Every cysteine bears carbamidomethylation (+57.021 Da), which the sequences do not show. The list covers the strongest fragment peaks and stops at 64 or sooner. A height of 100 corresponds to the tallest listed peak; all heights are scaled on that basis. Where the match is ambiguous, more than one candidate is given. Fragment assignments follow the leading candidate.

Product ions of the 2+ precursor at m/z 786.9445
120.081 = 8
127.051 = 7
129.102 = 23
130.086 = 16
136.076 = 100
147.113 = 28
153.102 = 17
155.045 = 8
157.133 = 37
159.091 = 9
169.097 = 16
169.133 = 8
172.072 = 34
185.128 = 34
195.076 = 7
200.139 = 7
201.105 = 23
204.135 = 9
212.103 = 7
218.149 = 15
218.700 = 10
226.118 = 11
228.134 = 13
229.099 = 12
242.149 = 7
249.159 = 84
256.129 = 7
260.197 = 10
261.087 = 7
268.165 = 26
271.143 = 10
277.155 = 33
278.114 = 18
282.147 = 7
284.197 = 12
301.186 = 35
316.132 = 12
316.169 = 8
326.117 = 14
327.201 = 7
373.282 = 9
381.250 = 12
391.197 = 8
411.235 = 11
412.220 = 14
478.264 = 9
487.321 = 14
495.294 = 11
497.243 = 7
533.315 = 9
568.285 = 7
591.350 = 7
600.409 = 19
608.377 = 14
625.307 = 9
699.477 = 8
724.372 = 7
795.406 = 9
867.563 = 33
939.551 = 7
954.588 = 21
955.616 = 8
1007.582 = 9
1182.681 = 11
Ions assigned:
* 147.11 = y1 +K
* 260.20 = y2 +I
* 373.28 = y3 +L
* 487.32 = y4 +N
* 600.41 = y5 +L
* 699.48 = y6 +V
* 867.56 = y8 +PA
* 954.59 = y9 +S
* 1182.68 = y11 +PM
* 277.16 = b2 +LY
* 391.20 = b3 +N
* 129.10 = y1-H2O
* 130.09 = y1-NH3
* 249.16 = a2
* 256.13 = internal SPA
* 268.17 = internal PAV
* 284.20 = internal AVL
* 316.13 = internal PMS
* 327.20 = internal VLN
* 381.25 = internal PAVL
* 495.29 = internal PAVLN
* 608.38 = internal PAVLNL
* 136.08 = immonium Y
Candidate sequences:
* LYNPMSPAVLNLIK	confident, 99%
Modified residues: none
Elemental formula: C73H121N17O19S
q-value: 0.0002
Peptide ends: one end was not made by the enzyme
Order taken from the database: L1-Y2, P4-M5, P7-A8

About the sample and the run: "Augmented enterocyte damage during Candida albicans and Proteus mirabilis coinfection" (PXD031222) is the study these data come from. Species listed for the study: Candida albicans and Proteus mirabilis HI4320. Experimental condition: strain: HI4320; medium: KBM cell culture medium; treatment: none (unconditioned medium); time: 5 h. Proteins were proteolysed with trypsin. Acquisition was done on Q Exactive HF.